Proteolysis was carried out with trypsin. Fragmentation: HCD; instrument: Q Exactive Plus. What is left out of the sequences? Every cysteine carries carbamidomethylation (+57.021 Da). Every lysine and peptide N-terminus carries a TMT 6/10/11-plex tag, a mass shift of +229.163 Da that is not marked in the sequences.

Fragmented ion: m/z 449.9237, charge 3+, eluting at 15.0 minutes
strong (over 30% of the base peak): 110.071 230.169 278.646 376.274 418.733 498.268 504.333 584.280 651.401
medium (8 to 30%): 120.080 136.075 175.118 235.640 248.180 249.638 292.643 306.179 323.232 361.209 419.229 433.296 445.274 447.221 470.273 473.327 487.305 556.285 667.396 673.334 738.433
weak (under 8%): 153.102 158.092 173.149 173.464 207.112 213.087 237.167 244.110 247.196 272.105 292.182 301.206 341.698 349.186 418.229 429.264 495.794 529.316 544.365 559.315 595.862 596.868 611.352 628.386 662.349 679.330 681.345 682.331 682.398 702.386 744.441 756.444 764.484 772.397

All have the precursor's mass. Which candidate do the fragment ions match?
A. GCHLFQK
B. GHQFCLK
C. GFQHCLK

The peptide is GCHLFQK (A). A count of matched b and y ions gives 8 for A, 1 for B and 1 for C.

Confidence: 0.95
Assigned peaks: Imm-H = 110.071 | Imm-F = 120.080 | whole tag = 230.169 | b3++ = 292.643 | b4++ = 349.186 | y1 = 376.274 | a2 = 419.229 | b2 = 447.221 | y2-NH3 = 487.305 | y2 = 504.333 | a3 = 556.285 | b3 = 584.280 | y3 = 651.401 | y4 = 764.484